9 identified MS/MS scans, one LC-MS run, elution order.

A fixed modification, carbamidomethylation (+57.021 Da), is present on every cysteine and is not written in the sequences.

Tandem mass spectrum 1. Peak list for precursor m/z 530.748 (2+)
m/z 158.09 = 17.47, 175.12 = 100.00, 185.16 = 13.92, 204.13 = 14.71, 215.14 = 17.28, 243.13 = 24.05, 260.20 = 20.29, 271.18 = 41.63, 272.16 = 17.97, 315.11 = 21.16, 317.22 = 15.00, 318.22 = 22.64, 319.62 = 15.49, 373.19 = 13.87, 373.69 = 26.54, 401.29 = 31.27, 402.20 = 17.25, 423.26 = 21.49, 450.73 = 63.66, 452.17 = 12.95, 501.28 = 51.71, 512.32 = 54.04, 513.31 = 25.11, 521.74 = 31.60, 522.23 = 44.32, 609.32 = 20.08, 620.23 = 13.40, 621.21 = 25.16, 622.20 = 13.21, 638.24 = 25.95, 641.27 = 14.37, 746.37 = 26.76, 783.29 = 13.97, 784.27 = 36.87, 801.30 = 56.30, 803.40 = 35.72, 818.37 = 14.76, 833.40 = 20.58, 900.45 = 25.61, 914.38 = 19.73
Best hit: CPGHADYIK
Estimated probability: 99%
Peak annotations:
260.20 y2
315.11 b3
319.62 b6(2+)
373.69 y6(2+)
402.20 y7(2+)
423.26 y3
450.73 y8(2+)
452.17 b4
521.74 precursor-H2O(2+)
522.23 precursor-NH3(2+)
609.32 y5
620.23 b6-H2O
638.24 b6
641.27 int PGHADY
746.37 y6
783.29 b7-H2O
801.30 b7
803.40 y7
900.45 y8
914.38 b8

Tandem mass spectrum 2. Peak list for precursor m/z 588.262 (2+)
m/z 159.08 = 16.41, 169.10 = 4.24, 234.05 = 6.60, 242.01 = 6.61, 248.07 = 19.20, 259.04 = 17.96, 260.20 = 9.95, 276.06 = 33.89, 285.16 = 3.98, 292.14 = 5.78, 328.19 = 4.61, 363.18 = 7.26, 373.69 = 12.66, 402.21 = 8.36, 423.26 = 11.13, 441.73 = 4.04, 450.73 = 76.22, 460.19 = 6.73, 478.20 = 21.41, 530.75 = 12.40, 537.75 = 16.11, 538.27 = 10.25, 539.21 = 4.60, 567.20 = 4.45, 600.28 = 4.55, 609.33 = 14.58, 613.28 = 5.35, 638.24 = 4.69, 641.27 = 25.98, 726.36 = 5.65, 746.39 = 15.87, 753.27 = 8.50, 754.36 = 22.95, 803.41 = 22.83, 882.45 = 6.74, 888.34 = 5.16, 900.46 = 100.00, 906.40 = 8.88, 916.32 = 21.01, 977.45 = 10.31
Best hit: DCPGHADYIK
Estimated probability: 99%
Peak annotations:
248.07 a2
260.20 y2
276.06 b2
292.14 int PGH
363.18 int PGHA
373.69 y6(2+)
402.21 y7(2+)
423.26 y3
441.73 y8-H2O(2+)
450.73 y8(2+)
478.20 int PGHAD
530.75 y9(2+)
539.21 a5
567.20 b5
609.33 y5
638.24 b6
641.27 int PGHADY
746.39 y6
753.27 b7
803.41 y7
882.45 y8-H2O
900.46 y8
916.32 b8

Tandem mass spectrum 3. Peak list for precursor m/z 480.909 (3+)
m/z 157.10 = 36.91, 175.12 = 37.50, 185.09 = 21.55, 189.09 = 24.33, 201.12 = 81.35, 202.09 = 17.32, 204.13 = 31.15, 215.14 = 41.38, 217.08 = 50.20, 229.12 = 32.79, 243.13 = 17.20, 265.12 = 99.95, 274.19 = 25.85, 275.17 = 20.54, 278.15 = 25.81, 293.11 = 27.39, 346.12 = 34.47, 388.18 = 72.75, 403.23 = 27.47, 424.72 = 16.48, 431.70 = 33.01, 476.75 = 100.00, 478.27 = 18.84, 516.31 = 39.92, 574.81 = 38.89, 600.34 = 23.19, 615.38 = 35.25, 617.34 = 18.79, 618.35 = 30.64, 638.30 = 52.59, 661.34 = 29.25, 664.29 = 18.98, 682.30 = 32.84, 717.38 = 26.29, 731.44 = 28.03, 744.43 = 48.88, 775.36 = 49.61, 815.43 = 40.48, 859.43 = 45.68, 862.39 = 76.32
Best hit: YEPVHGSAPDIAGK
Estimated probability: 90%
Peak annotations:
204.13 y2
265.12 a2
275.17 y3
293.11 b2
476.75 y10(2+)
574.81 y12(2+)
600.34 y6
815.43 y9

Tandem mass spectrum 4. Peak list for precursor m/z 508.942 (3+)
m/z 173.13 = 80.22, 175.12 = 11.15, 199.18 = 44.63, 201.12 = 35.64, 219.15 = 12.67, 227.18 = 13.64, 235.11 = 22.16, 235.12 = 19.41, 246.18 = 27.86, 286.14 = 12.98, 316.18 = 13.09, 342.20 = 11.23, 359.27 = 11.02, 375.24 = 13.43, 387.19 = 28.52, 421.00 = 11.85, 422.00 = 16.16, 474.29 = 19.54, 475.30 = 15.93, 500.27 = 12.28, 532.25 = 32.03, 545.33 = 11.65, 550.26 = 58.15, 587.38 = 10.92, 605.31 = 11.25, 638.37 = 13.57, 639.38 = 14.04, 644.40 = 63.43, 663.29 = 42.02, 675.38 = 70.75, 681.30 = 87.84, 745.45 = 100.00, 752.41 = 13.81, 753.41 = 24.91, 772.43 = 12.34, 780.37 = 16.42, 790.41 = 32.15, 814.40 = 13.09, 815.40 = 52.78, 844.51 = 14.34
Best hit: HPVSEMVTGIDIVK
Estimated probability: 99%
Peak annotations:
173.13 int VT-CO
201.12 int VT
235.12 b2
246.18 y2
286.14 int GID
316.18 b3-H2O
342.20 int IDI
359.27 y3
387.19 int TGID
474.29 y4
532.25 b5-H2O
550.26 b5
587.38 y5
644.40 y6
663.29 b6-H2O
681.30 b6
745.45 y7
780.37 b7
844.51 y8

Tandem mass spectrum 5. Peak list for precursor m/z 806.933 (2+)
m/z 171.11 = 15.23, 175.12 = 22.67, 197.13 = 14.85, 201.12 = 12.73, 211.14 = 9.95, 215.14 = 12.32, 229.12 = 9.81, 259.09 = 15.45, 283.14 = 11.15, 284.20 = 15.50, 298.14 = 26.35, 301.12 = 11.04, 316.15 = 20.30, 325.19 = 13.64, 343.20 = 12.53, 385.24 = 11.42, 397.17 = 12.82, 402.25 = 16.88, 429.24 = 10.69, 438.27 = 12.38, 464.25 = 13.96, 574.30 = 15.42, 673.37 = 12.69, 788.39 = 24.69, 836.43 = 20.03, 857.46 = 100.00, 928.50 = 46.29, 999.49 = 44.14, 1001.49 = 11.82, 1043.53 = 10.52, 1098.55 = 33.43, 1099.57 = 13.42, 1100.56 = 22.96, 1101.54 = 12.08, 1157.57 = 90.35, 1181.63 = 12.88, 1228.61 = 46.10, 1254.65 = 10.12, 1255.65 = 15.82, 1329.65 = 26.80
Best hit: GILTAGGDAPGMNAVIR
Estimated probability: 90%
Peak annotations:
171.11 b2
175.12 y1
197.13 int LT-H2O
215.14 int LT
284.20 b3
301.12 int AGGD
343.20 int LTAG
385.24 b4
429.24 y8(2+)
438.27 b5-H2O
857.46 y8
928.50 y9
1043.53 y10
1100.56 y11
1157.57 y12
1228.61 y13
1329.65 y14

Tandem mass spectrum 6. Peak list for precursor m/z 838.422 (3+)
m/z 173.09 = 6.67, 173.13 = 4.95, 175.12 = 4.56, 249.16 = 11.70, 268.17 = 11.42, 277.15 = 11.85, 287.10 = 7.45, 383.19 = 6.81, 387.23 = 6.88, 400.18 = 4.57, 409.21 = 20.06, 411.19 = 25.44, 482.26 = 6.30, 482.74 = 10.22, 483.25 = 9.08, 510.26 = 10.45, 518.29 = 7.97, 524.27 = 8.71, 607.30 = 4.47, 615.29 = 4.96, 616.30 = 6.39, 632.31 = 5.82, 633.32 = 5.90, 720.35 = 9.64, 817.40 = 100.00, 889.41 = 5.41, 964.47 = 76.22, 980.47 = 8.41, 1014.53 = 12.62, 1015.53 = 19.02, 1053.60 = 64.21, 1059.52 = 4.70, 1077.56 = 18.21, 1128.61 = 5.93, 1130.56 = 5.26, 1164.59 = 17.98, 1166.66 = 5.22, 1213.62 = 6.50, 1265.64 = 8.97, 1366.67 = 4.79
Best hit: ATITNM[Oxidation]GAELGATTSIFPSDEITR with an M+1 precursor
Estimated probability: 85%
Peak annotations:
173.09 b2
175.12 y1
268.17 b3-H2O
387.23 b4
409.21 y7(2+)
482.74 y8(2+)
518.29 y4
633.32 y5
720.35 y6
817.40 y7
964.47 y8
1077.56 y9
1164.59 y10
1265.64 y11
1366.67 y12

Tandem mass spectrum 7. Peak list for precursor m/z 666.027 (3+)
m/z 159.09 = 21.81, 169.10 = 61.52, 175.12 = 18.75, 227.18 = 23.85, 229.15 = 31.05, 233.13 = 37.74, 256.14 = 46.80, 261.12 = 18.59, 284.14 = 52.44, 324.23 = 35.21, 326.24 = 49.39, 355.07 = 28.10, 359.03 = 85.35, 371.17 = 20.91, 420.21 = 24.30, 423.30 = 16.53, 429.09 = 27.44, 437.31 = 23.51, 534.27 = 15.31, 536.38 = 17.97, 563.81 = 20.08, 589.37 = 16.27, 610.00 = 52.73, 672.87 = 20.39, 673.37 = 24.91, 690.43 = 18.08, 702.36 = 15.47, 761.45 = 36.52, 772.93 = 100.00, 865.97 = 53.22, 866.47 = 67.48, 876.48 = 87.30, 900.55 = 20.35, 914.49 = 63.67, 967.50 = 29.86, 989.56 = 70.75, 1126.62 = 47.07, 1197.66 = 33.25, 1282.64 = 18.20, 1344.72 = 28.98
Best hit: PAPWSIFAHLDATTVLTR
Estimated probability: 99%
Peak annotations:
159.09 immonium W
169.10 b2
175.12 y1
256.14 int PW-CO
284.14 int PW
371.17 int PWS
534.27 int WSIF
563.81 y10(2+)
589.37 y5
610.00 y16(3+)
672.87 y12(2+)
673.37 y12(2+) M+1
702.36 int PWSIFA
761.45 y7
772.93 y14(2+)
865.97 y15(2+)
866.47 y15(2+) M+1
876.48 y8
914.49 y16(2+)
989.56 y9
1126.62 y10
1197.66 y11
1344.72 y12

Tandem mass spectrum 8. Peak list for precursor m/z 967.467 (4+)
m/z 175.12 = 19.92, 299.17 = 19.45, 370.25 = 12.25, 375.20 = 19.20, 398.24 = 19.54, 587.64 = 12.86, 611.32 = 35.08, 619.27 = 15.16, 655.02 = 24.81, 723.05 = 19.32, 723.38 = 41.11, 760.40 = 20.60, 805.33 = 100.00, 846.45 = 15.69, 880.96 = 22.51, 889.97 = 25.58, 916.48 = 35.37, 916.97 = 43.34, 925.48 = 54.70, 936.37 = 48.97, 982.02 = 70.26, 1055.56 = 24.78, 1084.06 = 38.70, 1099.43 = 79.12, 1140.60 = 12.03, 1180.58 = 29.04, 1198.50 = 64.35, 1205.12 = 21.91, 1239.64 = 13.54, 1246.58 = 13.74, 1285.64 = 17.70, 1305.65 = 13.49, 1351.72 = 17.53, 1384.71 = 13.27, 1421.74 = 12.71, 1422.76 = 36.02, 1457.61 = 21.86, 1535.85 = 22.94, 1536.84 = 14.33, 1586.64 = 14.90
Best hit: RVIAETGAGQHGVATATASALFGLECVVYMGEEDAER with an M+1 precursor
Estimated probability: 90%
Peak annotations:
175.12 y1
375.20 y3
619.27 y5
655.02 b21(3+)
723.05 b23(3+)
723.38 b23(3+) M+1
760.40 b16(2+)
805.33 y7
846.45 b18(2+)
880.96 b19-H2O(2+)
889.97 b19(2+)
916.48 b20-H2O(2+)
916.97 b20-NH3(2+)
925.48 b20(2+)
936.37 y8
982.02 b21(2+)
1055.56 b22(2+)
1084.06 b23(2+)
1099.43 y9
1140.60 b24(2+)
1198.50 y10
1205.12 b25(2+)
1457.61 y12
1586.64 y13

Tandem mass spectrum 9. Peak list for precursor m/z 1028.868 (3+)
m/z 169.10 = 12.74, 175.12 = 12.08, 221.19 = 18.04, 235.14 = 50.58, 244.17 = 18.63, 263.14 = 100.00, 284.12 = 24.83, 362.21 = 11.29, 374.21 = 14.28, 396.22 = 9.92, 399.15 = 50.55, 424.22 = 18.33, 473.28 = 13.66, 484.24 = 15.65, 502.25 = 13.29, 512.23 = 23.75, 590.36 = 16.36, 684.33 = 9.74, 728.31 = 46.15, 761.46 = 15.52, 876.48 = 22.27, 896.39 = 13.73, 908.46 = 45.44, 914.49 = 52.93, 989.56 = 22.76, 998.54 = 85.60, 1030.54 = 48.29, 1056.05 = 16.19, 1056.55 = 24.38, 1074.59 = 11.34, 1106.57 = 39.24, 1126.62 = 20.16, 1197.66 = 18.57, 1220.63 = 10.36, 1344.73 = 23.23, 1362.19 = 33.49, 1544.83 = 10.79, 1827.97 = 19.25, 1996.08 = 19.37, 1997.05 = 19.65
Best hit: VYVPADDITDPAPWSIFAHLDATTVLTR
Estimated probability: 90%
Peak annotations:
169.10 int PA
175.12 y1
235.14 a2
263.14 b2
284.12 int PAD
362.21 b3
399.15 int PADD
512.23 int PADDI
761.46 y7
876.48 y8
908.46 y25(3+)
914.49 y16(2+)
989.56 y9
998.54 y18(2+)
1056.05 y19(2+)
1056.55 y19(2+) M+1
1106.57 y20(2+)
1126.62 y10
1197.66 y11
1220.63 y22(2+)
1344.73 y12
1362.19 y25(2+)
1544.83 y14
1827.97 y16
1996.08 y18

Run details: Material from Aquifex aeolicus was analysed. Shotgun proteomic profiling of the chemolithoautotrophic hyperthermophile Aquifex aeolicus grown on hydrogen, thiosulfate and CO2, to check which carbon fixation enzymes (reverse TCA cycle, putative Wood-Ljungdahl-like pathway) are produced. These two runs are duplicate total-protein extracts prepared with the S-Trap method; there is no experimental contrast. The sample: strain: VF5; material: cells; medium: SME mineral medium with thiosulfate under H2/CO2; time: late exponential phase; extract: total protein extract (5% SDS), S-Trap digestion. Proteins were cut into peptides with trypsin. The peptide ions were fragmented by HCD; the mass spectrometer was Q Exactive.